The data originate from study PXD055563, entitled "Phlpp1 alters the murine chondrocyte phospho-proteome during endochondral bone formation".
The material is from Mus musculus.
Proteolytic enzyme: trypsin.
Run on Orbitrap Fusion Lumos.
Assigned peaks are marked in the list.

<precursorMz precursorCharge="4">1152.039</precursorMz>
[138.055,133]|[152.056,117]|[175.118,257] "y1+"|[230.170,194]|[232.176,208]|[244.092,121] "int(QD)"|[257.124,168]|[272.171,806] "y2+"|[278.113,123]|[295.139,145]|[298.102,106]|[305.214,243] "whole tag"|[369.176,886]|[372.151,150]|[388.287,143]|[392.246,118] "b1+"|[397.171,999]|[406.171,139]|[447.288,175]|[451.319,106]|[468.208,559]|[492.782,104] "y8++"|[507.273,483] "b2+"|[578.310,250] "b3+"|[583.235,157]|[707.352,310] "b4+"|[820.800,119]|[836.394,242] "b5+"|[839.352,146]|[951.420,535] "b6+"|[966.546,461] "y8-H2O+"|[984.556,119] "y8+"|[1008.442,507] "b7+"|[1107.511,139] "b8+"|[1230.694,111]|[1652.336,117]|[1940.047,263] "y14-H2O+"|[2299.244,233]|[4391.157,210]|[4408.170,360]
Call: (+304.21)-SDAEEDGVTGS(+79.97)QDEEDS(+79.97)K(+304.21)PK(+304.21)AEEDEILNRSPR - 25% / (+304.21)-SDAEEDGVTGS(+79.97)QDEEDSK(+304.21)PK(+304.21)AEEDEILNRS(+79.97)PR - 20% / (+304.21)-SDAEEDGVTGSQDEEDS(+79.97)K(+304.21)PK(+304.21)AEEDEILNRS(+79.97)PR - 15% / (+304.21)-SDAEEDGVT(+79.97)GS(+79.97)QDEEDSK(+304.21)PK(+304.21)AEEDEILNRSPR - 10% / something unlisted - 30%
Neutral mass: 4604.127 Da